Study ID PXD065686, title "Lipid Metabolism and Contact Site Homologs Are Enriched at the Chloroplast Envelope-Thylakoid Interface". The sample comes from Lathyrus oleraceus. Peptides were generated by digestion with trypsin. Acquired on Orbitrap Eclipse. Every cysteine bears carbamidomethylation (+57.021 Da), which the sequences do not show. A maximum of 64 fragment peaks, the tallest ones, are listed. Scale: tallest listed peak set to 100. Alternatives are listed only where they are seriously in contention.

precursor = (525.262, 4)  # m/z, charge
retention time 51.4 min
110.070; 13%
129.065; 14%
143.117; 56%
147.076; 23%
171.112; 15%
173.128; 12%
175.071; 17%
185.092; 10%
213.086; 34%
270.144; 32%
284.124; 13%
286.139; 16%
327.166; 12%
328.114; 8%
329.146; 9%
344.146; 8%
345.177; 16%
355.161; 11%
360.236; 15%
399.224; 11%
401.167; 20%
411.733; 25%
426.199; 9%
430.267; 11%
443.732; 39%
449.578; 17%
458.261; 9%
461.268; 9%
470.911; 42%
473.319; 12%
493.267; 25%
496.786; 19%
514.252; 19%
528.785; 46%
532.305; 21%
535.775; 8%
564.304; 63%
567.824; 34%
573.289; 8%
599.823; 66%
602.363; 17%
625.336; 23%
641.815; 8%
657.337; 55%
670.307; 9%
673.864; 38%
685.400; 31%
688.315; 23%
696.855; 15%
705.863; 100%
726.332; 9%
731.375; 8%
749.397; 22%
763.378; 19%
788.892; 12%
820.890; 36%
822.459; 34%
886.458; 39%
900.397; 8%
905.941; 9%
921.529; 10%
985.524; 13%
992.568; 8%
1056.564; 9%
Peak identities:
y3 +GRK	360.24
y4 +I	473.32
y5 +E	602.36
y6 +M[Oxidation]	749.40
y7 +H	886.46
y7²⁺	443.73
y8 +V	985.52
y8²⁺	493.27
y9 +A	1056.56
y9²⁺	528.79
y10²⁺ +A	564.30
y11²⁺ +A	599.82
y12²⁺ +D	657.34
y13²⁺ +P	705.86
y13³⁺	470.91
y14²⁺ +D	763.38
y15²⁺ +D	820.89
y17²⁺ +GL	905.94
b2 +SS	175.07
b4 +LG	345.18
b5 +L	458.26
b6 +D	573.29
b7 +D	688.32
b9 +PD	900.40
y6-CH4SO	685.40
y7-CH4SO	822.46
y7-CH4SO²⁺	411.73
y8-CH4SO	921.53
y8-CH4SO²⁺	461.27
y9-CH4SO	992.57
y9-CH4SO²⁺	496.79
y10-CH4SO²⁺	532.31
y11-CH4SO²⁺	567.82
y12-CH4SO²⁺	625.34
y13-CH4SO²⁺	673.86
y13-H2O²⁺	696.86
y14-CH4SO²⁺	731.38
y15-CH4SO²⁺	788.89
b3-H2O	270.14
b4-H2O	327.17
b7-H2O	670.31
a2	147.08
a5	430.27
int. LG-CO	143.12
int. LG	171.11
int. DP-CO	185.09
int. DP	213.09
int. PDA	284.12
int. GLD	286.14
int. DDP	328.11
int. DAAA	329.15
int. LDD	344.15
int. PDAA	355.16
int. LGLD	399.22
int. GLDD	401.17
int. PDAAA	426.20
Imm-H	110.07
Hits: {"SSLGLDDPDAAAVHM[Oxidation]EIGRK": "99%"}
PTMs: oxidation on M15; Share of listed intensity explained: 94%; Bond coverage: 16 of 19; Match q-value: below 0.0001; Measured neutral mass: 2097.019 Da